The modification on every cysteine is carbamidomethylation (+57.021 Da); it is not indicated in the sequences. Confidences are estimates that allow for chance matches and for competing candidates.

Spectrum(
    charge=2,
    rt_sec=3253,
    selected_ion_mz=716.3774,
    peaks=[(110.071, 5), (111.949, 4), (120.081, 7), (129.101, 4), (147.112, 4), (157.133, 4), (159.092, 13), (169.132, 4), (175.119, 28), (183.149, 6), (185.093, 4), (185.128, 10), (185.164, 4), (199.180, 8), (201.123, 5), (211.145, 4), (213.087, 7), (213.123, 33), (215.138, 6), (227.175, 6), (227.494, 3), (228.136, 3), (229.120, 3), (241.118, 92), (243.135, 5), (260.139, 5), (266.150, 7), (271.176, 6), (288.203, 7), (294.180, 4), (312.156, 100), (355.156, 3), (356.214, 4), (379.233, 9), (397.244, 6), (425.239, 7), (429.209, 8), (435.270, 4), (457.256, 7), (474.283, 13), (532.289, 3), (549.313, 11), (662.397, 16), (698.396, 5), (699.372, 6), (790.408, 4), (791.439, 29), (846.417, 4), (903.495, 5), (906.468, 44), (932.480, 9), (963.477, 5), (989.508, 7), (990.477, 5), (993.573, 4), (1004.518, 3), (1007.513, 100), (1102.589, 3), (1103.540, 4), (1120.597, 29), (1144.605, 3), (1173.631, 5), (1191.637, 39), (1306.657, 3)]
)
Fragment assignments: 175.119 is y1; 288.203 is y2; 435.270 is y3; 549.313 is y4; 662.397 is y5; 791.439 is y6; 906.468 is y7; 1007.513 is y8; 1120.597 is y9; 1191.637 is y10; 1306.657 is y11; 241.118 is b2; 312.156 is b3; 425.239 is b4; 271.176 is y2-NH3; 532.289 is y4-NH3; 989.508 is y8-H2O; 1102.589 is y9-H2O; 1173.631 is y10-H2O; 213.123 is a2; 397.244 is a4; 157.133 is internal AL-CO; 185.128 is internal AL; 215.138 is internal LT; 228.136 is internal IN; 243.135 is internal EI; 120.081 is imm F
Assignment: (+26)-VDALTDEINFLR [strong, 85%]
Mods: an acetaldehyde adduct on the N-terminus | Mass error: -0.2 ppm | Cleavages seen: 11 of 11 | Order taken from the database: none

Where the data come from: Organism: Bos taurus. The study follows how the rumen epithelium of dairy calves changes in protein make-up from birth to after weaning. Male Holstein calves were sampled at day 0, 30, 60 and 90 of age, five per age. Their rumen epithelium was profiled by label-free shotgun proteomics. Experimental condition: strain: Holstein; material: rumen epithelium. Protein digestion was performed with trypsin. Precursors were fragmented using HCD; instrument: Q Exactive HF.